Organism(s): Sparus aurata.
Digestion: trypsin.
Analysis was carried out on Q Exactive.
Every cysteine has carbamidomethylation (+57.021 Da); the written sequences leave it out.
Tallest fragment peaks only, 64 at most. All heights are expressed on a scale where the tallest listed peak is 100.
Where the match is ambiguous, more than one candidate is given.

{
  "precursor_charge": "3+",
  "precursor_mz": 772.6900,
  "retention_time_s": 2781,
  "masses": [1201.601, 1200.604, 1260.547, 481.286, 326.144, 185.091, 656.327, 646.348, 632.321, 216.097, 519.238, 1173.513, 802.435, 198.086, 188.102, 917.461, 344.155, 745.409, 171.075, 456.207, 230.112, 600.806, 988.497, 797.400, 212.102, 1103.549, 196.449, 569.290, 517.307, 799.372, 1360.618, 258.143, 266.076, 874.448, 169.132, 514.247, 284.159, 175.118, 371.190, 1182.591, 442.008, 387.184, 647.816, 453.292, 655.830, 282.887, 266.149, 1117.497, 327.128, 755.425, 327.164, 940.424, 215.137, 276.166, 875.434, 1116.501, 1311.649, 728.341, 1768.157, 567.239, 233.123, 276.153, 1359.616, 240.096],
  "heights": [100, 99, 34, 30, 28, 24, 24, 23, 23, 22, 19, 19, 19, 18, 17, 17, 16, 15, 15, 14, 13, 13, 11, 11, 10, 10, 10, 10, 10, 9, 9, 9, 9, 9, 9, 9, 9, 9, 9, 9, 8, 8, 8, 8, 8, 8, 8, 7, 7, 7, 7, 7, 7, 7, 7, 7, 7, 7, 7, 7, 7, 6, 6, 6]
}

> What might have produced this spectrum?
AGRPVPSCDASDDADGVEIQTR
Certainty: almost certain
Not ruled out: none

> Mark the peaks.
175.118 y1, 276.166 y2, 453.292 a5, 481.286 b5, 517.307 y4, 646.348 y5, 745.409 y6, 802.435 y7, 917.461 y8, 940.424 b9, 988.497 y9
Probable co-eluting peptide: NTQPTQEIIDQEK/2 at m/z 772.38, with 216.097 b2, 276.153 y2, 344.155 b3, 519.238 y4, 632.321 y5, 874.448 y7, 1103.549 y9, 1200.604 y10